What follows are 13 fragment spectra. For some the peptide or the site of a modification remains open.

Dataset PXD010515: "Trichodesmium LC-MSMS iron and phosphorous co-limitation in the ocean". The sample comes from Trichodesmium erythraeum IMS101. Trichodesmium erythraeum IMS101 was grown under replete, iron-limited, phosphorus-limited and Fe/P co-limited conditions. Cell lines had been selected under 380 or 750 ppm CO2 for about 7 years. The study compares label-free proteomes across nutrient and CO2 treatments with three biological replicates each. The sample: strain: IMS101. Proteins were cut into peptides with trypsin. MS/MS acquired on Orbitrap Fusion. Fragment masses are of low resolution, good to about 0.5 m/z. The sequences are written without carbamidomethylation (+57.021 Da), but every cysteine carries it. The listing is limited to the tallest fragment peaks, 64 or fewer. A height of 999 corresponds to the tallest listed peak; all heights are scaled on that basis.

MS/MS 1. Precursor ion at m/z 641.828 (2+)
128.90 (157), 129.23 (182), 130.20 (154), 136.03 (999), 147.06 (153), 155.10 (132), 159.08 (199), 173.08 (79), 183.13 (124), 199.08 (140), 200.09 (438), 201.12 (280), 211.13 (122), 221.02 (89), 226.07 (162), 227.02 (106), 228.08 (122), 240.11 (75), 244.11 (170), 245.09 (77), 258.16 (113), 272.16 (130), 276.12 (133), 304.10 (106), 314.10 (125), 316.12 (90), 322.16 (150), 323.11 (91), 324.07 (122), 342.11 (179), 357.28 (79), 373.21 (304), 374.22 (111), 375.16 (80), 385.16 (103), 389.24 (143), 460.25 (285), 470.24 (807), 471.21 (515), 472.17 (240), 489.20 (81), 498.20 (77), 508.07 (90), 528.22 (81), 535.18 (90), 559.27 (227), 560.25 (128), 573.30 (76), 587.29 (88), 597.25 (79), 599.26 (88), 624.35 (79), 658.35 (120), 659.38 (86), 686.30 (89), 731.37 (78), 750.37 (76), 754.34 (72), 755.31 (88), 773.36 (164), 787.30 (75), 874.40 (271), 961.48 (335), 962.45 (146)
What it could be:
1. TGYSTDVVALEK	confident, 99%
Modified residues: none
Formula: C56H91N13O21
Calculated mass: 1281.6452 Da
Identified fragments: y1 = 147.06 | y2 = 276.12 | y3 = 389.24 | y4 = 460.25 | y5 = 559.27 | y6 = 658.35 | y7 = 773.36 | y8 = 874.40 | y9 = 961.48 | b2 = 159.08 | b3 = 322.16 | y2-H2O = 258.16 | b3-H2O = 304.10 | a6 = 597.25 | immonium Y = 136.03 | y9 M+1 = 962.45

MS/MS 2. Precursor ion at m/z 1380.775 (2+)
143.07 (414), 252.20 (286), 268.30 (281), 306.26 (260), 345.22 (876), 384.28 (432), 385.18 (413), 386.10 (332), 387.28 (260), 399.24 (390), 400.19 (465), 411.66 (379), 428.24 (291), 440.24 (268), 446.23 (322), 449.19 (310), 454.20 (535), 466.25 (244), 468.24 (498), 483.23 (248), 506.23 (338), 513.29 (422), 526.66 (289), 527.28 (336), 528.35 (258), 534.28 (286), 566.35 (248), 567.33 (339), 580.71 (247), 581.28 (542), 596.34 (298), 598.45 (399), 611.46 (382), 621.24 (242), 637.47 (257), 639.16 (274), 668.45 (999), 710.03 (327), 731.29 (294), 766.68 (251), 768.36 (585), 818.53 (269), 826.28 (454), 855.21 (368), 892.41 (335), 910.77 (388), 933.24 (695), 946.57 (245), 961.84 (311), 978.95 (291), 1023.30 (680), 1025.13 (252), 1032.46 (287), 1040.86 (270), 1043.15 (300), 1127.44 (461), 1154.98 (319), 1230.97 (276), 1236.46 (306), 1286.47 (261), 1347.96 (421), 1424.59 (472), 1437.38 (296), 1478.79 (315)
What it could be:
1. ITVNVVAPGAAENTIGLEETIPLLPTK	possible, 55%
Identified fragments: y3 = 345.22 | y6 = 668.45 | y20^2 = 1032.46 | b4 = 428.24 | b5 = 527.28 | y4-H2O = 440.24 | y18-H2O^2 = 946.57 | a8 = 766.68

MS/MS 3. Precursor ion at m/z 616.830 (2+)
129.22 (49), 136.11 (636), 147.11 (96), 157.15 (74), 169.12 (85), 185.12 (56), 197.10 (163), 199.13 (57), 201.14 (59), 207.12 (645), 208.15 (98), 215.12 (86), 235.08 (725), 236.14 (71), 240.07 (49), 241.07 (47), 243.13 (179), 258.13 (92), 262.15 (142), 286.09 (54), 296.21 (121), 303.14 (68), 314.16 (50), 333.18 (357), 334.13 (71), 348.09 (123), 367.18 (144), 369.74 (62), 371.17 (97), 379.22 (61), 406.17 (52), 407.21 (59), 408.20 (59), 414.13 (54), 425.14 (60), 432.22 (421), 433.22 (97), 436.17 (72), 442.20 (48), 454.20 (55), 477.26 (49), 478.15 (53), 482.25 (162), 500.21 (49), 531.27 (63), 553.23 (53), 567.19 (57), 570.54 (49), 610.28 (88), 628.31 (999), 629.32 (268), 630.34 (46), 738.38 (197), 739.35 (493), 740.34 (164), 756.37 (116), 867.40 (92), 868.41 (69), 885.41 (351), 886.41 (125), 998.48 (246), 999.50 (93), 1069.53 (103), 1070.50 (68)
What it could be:
1. YALEQPVVADK	confident, 99%
Modified residues: none
Formula: C56H89N13O18
Calculated mass: 1231.6449 Da
Identified fragments: y1 = 147.11 | y2 = 262.15 | y3 = 333.18 | y4 = 432.22 | y5 = 531.27 | y6 = 628.31 | y7 = 756.37 | y8 = 885.41 | y9 = 998.48 | y10 = 1069.53 | b2 = 235.08 | b3 = 348.09 | b4 = 477.26 | y4-H2O = 414.13 | y6-H2O = 610.28 | y7-H2O = 738.38 | y7-NH3 = 739.35 | y8-H2O = 867.40 | a2 = 207.12 | y4 M+1 = 433.22 | y6 M+1 = 629.32 | y7-NH3 M+1 = 740.34 | y8 M+1 = 886.41 | y9 M+1 = 999.50 | y10 M+1 = 1070.50

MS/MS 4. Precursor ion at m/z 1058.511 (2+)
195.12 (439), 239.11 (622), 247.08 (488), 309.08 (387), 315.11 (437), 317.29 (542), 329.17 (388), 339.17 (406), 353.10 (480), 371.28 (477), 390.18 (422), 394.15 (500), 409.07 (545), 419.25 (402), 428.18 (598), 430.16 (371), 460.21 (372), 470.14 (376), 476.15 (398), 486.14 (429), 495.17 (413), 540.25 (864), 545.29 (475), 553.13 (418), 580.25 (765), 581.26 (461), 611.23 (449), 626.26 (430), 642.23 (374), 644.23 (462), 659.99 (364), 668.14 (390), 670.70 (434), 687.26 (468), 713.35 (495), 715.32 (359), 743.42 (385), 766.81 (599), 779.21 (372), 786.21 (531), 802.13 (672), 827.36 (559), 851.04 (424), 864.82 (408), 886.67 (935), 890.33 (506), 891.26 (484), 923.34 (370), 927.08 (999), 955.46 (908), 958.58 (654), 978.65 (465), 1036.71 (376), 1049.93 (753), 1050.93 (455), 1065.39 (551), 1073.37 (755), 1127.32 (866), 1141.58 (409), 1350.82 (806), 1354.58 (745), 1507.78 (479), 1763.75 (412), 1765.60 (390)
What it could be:
1. HTNPCGVAVDETILAAYER	probable, 90%
Modified residues: only the fixed ones
Formula: C90H142N26O31S
Calculated mass: 2115.0055 Da
Identified fragments: y9 = 1065.39 | y12 = 1350.82 | y16 = 1763.75 | b2 = 239.11 | b3 = 353.10 | b14 = 1507.78 | p-H2O^2 = 1049.93

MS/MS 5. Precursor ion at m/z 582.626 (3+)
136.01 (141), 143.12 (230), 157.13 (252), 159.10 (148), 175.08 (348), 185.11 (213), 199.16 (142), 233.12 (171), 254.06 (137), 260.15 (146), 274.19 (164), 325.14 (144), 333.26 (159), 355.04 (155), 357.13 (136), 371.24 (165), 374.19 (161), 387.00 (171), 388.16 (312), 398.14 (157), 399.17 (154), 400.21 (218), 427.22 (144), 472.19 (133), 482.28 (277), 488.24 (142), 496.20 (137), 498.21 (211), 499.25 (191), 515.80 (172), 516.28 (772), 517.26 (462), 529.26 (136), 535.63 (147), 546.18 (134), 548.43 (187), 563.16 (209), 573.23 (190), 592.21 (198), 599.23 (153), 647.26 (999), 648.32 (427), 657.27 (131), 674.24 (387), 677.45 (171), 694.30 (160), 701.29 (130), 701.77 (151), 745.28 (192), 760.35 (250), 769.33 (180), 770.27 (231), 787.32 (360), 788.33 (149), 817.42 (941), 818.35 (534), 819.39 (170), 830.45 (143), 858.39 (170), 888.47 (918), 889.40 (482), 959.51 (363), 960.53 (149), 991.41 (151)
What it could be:
1. WTEEQIAAGLMQNVR	confident, 99%
Modified residues: none
Formula: C75H120N22O24S
Calculated mass: 1744.8567 Da
Identified fragments: y1 = 175.08 | y2 = 274.19 | y3 = 388.16 | y4 = 516.28 | y5 = 647.26 | y6 = 760.35 | y7 = 817.42 | y8 = 888.47 | y9 = 959.51 | b4 = 546.18 | b5 = 674.24 | b6 = 787.32 | b7 = 858.39 | y4-H2O = 498.21 | b5-NH3 = 657.27 | b6-H2O = 769.33 | b6-NH3 = 770.27 | a2 = 260.15 | immonium W = 159.10 | y5 M+1 = 648.32 | b6 M+1 = 788.33 | y7 M+1 = 818.35 | y8 M+1 = 889.40 | y9 M+1 = 960.53

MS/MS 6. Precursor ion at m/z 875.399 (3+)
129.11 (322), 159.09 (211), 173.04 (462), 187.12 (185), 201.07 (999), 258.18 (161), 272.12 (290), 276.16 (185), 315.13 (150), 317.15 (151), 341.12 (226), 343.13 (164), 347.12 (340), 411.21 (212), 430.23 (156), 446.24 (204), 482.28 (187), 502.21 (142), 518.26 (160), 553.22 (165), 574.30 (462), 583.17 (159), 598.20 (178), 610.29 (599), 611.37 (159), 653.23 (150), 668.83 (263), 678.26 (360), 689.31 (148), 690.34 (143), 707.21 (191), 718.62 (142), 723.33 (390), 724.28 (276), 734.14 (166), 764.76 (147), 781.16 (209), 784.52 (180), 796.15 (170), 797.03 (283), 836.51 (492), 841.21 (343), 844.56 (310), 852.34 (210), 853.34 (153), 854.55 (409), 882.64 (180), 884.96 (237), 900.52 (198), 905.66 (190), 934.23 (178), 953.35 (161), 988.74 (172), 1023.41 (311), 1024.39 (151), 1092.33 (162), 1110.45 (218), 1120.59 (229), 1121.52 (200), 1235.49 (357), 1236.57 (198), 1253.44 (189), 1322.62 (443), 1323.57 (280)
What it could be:
1. AEASVDFKFEEFNSGNYDGAVAEK	confident, 99%
Modified residues: none
Formula: C116H166N28O42
Calculated mass: 2623.1714 Da
Identified fragments: y2 = 276.16 | y3 = 347.12 | y4 = 446.24 | y6 = 574.30 | y7 = 689.31 | y8 = 852.34 | y10 = 1023.41 | y11 = 1110.45 | y17^2 = 953.35 | y19^3 = 723.33 | b2 = 201.07 | b3 = 272.12 | b11 = 1253.44 | y1-H2O = 129.11 | y2-H2O = 258.18 | b4-H2O = 341.12 | b11-H2O = 1235.49 | a2 = 173.04 | a5 = 430.23 | y10 M+1 = 1024.39 | b11-H2O M+1 = 1236.57

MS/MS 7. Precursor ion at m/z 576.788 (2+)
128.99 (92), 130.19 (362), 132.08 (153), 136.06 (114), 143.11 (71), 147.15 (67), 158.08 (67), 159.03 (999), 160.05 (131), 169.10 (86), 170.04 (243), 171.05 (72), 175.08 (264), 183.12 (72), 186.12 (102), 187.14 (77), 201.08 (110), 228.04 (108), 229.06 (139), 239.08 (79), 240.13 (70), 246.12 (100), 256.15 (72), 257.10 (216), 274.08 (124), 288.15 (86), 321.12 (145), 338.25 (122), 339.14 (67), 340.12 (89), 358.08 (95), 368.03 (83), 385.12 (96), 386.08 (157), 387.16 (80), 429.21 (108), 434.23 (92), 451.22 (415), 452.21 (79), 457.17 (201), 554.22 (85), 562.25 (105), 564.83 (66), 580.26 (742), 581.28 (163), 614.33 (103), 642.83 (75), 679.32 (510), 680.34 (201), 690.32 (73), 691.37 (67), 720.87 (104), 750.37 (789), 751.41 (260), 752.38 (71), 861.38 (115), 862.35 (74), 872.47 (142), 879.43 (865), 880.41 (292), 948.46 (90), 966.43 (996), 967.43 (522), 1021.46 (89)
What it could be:
1. WSEAVELYR	confident, 99%
Modified residues: none
Formula: C53H77N13O16
Calculated mass: 1151.5611 Da
Identified fragments: y1 = 175.08 | y2 = 338.25 | y3 = 451.22 | y4 = 580.26 | y5 = 679.32 | y5^2 = 340.12 | y6 = 750.37 | y7 = 879.43 | y8 = 966.43 | b2 = 274.08 | y1-NH3 = 158.08 | y2-NH3 = 321.12 | y3-NH3 = 434.23 | y4-H2O = 562.25 | y7-H2O = 861.38 | y8-H2O = 948.46 | b2-H2O = 256.15 | b3-H2O = 385.12 | a2 = 246.12 | immonium Y = 136.06 | y3 M+1 = 452.21 | y4 M+1 = 581.28 | y5 M+1 = 680.34 | y6 M+1 = 751.41 | y7 M+1 = 880.41 | y8 M+1 = 967.43

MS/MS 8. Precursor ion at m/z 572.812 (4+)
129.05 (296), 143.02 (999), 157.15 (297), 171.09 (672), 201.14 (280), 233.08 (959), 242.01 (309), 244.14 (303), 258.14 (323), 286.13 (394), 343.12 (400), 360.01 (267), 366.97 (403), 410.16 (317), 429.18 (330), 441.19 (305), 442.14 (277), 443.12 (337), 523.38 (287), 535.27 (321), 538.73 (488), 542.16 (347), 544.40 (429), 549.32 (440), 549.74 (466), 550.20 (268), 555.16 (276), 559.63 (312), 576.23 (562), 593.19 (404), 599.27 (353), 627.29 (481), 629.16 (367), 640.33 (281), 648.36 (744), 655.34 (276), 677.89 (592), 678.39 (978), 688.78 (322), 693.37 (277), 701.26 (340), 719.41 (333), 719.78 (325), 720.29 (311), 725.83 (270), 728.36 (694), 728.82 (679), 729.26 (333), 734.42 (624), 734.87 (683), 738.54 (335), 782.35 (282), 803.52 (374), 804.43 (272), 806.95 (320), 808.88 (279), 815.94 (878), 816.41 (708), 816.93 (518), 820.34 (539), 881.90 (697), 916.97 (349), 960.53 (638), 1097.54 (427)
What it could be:
1. GLGDLAMYLTGVHGVRPPHLGK	confident, 99%
Modified residues: none
Formula: C103H166N30O27S
Calculated mass: 2287.2259 Da
Identified fragments: y6 = 648.36 | y9 = 960.53 | y10 = 1097.54 | y11^2 = 599.27 | y12^2 = 627.29 | y13^2 = 677.89 | y14^2 = 734.87 | y15^2 = 815.94 | y15^3 = 544.40 | y16^2 = 881.90 | y17^2 = 916.97 | b2 = 171.09 | b4 = 343.12 | b14^2 = 693.37 | y1-H2O = 129.05 | b7-H2O = 640.33 | a2 = 143.02 | y14-H2O^2 or y14-NH3^2 = 725.83

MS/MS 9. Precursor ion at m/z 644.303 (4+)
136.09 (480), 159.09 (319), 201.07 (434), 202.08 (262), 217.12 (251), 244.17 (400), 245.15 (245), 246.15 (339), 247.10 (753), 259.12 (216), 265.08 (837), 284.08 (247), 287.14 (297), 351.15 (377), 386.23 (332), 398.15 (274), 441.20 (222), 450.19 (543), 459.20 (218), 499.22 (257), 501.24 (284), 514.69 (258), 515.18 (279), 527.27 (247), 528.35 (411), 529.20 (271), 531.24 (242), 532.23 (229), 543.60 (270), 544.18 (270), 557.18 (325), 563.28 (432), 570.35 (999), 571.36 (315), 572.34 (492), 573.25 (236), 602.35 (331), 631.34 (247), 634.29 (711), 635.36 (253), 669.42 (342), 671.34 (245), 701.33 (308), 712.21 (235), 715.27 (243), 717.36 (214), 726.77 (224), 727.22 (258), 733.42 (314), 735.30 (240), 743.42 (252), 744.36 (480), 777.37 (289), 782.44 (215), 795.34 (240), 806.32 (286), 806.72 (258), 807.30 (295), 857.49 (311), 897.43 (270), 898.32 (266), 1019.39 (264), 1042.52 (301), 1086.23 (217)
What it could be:
1. EYPMQSVHNPHFFECVINTPK	probable, 90%
Modified residues: only the fixed ones
Formula: C116H168N30O33S2
Calculated mass: 2573.1832 Da
Identified fragments: y2 = 244.17 | y4 = 459.20 | y5 = 572.34 | y6 = 671.34 | b5-H2O = 631.34 | a2 = 265.08 | y4-H2O or b11^3 = 441.20 | immonium Y = 136.09 | y5 M+1 = 573.25

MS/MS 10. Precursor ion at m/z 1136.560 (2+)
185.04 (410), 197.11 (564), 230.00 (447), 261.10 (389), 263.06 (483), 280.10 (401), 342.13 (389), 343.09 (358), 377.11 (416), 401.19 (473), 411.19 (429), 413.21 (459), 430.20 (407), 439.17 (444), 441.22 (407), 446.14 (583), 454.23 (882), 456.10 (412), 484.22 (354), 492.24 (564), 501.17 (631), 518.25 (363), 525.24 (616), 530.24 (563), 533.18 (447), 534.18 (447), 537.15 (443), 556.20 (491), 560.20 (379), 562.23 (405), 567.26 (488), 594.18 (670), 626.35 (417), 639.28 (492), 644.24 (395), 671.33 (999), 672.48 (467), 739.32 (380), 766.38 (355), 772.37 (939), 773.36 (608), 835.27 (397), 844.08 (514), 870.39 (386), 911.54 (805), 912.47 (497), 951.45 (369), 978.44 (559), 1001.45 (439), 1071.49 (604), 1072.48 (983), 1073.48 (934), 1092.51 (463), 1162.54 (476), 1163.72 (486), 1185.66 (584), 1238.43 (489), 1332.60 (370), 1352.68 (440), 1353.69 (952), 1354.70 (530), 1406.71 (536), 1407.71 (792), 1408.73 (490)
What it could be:
1. DGGFDFLTSFIAGGDTPSGIVAK	confident, 99%
Modified residues: none
Formula: C103H154N24O34
Calculated mass: 2271.1059 Da
Identified fragments: y4 = 430.20 | y7 = 671.33 | y8 = 772.37 | y11 = 1001.45 | y12 = 1072.48 | y13 = 1185.66 | y14 = 1332.60 | b3 = 230.00 | b4 = 377.11 | b5 = 492.24 | b6 = 639.28 | b8-H2O = 835.27 | y7 M+1 = 672.48 | y8 M+1 = 773.36

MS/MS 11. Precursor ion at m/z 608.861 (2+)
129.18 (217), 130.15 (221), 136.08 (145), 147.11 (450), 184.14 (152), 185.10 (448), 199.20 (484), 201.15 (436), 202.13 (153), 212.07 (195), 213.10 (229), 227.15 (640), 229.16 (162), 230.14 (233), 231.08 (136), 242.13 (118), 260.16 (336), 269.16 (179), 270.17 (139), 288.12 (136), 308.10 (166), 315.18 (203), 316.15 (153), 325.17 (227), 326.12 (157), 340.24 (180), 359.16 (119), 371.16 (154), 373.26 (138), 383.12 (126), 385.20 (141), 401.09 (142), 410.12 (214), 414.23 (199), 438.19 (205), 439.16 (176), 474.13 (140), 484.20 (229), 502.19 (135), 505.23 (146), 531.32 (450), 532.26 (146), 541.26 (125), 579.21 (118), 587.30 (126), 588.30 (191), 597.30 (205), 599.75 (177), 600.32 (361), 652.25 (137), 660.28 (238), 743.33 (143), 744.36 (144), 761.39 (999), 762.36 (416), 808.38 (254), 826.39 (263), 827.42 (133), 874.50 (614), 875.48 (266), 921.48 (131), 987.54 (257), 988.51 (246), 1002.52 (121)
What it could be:
1. QTLLTEGTILK	confident, 99%
Modified residues: none
Formula: C54H97N13O18
Calculated mass: 1215.7075 Da
Identified fragments: y1 = 147.11 | y2 = 260.16 | y3 = 373.26 | y5 = 531.32 | y6 = 660.28 | y7 = 761.39 | y8 = 874.50 | y9 = 987.54 | b2 = 230.14 | b7 = 743.33 | y2-H2O = 242.13 | y7-NH3 = 744.36 | b2-H2O = 212.07 | b2-NH3 = 213.10 | b3-H2O = 325.17 | b4-H2O = 438.19 | b8-H2O = 826.39 | a3 = 315.18 | p-H2O^2 = 600.32 | y5 M+1 = 532.26 | y7 M+1 = 762.36 | y8 M+1 = 875.48

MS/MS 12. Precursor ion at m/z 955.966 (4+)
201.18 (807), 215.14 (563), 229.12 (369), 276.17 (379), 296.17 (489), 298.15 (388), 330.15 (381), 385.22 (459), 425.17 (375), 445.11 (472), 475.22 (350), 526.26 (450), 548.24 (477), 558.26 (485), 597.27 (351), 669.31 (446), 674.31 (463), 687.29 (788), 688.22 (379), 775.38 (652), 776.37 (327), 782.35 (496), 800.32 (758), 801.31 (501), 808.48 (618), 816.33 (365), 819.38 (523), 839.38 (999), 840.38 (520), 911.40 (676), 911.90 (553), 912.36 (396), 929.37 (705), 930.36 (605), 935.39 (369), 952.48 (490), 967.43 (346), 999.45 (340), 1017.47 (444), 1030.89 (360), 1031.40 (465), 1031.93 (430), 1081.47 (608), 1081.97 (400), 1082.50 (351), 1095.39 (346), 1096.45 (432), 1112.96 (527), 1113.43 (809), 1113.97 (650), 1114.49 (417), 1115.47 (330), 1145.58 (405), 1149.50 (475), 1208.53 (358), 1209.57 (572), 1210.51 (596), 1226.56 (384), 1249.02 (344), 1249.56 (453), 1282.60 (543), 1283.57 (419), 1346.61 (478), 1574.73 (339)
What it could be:
1. EIAEEDIEPSIVEAAFQQAIYQHQEIGSM[Oxidation]YPLR	confident, 99%
Modified residues: oxidation on M29
Formula: C169H258N42O57S
Calculated mass: 3819.8302 Da
Identified fragments: y3 = 385.22 | y4 = 548.24 | y6 = 782.35 | y7 = 839.38 | y8 = 952.48 | y9 = 1081.47 | y10 = 1209.57 | y11 = 1346.61 | y18^2 = 1112.96 | y21^2 = 1249.02 | b6 = 687.29 | b7 = 800.32 | b8 = 929.37 | b10 = 1113.43 | b11 = 1226.56 | b3-H2O = 296.17 | b4-H2O = 425.17 | b11-H2O = 1208.53 | a2 = 215.14 | b8-H2O or y15^2 = 911.40 | b6 M+1 = 688.22 | b7 M+1 = 801.31 | y7 M+1 = 840.38

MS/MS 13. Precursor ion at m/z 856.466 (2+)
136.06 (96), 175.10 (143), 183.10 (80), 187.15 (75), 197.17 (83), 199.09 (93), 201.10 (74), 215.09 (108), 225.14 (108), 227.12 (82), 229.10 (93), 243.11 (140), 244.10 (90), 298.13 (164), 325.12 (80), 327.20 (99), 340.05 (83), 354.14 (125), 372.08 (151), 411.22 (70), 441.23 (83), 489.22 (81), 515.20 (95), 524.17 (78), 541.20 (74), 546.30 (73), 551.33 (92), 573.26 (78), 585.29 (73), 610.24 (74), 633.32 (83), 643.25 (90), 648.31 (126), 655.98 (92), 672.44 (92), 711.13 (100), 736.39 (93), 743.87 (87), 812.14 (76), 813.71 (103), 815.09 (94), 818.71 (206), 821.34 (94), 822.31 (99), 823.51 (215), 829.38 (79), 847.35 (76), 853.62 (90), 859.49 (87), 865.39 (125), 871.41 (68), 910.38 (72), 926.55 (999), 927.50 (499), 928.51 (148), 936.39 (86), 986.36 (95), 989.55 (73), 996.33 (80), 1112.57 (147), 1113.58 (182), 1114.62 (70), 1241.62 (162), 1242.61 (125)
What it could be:
1. ELEVESVPLNLLNSR	confident, 99%
Modified residues: none
Formula: C74H126N20O26
Calculated mass: 1710.9152 Da
Identified fragments: y1 = 175.10 | y4 = 489.22 | y7 = 829.38 | y8 = 926.55 | y10 = 1112.57 | y11 = 1241.62 | b2 = 243.11 | b3 = 372.08 | y5-NH3 = 585.29 | b2-H2O = 225.14 | b3-H2O = 354.14 | b8-H2O = 865.39 | a2 = 215.09 | p-H2O^2 = 847.35 | y8 M+1 = 927.50 | y11 M+1 = 1242.61